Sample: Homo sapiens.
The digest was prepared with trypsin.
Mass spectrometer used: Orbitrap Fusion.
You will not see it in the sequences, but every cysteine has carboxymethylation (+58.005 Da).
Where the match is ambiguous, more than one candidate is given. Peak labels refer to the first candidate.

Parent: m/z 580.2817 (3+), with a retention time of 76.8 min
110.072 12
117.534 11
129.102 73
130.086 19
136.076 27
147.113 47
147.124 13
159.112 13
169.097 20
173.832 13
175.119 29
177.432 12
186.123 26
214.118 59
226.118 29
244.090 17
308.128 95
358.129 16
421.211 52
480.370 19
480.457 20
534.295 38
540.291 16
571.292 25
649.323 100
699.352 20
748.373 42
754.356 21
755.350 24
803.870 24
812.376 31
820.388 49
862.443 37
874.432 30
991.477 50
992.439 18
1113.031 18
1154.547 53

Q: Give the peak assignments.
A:
y1-H2O	129.10
y1-NH3	130.09
Y immonium	136.08
y1	147.11
a2	186.12
b2	214.12
y2	308.13
y3	421.21
y4	534.30
y5	649.32
b6	748.37
y12-H2O++	754.36
y13++	820.39
y7	862.44
y8	991.48
y9	1154.55

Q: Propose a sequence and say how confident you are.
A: VNENKYENVDLLCK [high]

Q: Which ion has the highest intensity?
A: m/z 649.323: y5, the last 5 residues (DLLCK), charge 1+.

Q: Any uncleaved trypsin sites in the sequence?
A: Missed after K5; count 1.